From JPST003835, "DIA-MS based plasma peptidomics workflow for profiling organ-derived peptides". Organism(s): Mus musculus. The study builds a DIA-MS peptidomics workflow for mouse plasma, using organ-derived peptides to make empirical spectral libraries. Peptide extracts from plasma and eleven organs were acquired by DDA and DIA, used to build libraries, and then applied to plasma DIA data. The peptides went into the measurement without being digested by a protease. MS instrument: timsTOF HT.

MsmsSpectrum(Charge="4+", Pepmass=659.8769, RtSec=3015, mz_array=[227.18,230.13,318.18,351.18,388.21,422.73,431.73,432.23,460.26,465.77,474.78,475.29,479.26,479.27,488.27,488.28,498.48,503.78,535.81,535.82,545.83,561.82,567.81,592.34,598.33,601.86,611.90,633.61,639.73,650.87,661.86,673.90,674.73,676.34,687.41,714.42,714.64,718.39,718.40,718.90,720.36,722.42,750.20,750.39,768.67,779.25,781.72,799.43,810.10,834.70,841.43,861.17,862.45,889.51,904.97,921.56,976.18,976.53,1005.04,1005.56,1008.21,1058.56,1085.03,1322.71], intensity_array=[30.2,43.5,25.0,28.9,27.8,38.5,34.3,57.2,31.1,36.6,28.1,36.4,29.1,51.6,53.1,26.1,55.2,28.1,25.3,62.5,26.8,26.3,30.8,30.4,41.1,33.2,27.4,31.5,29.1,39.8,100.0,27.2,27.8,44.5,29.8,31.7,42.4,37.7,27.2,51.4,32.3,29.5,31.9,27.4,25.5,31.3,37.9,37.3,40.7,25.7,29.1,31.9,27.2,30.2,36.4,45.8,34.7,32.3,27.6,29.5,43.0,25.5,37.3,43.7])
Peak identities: 318.18 y2 | 921.56 y7 | 1322.71 y12 | 661.86 y12++ | 718.40 y13++ | 479.27 y13+++ | 676.34 b6 | 388.21 b7++ | 862.45 b8 | 431.73 b8++ | 488.27 b9++ | 479.26 b9-H2O++ | 535.81 b10-H2O++ | 592.34 b11-H2O++ | 1005.56 b20-H2O++
Peptide: (-17.03)-QELKGHVSIILLGATGDLAKKYLW
Reliability: 0.90
PTMs: cyclisation to pyroglutamate on the N-terminus; Molecular formula: C124H198N30O33; Backbone bonds with an ion: 8 of 23; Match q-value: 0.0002; Protein's organism: Mus musculus; Observed mass: 2635.478 Da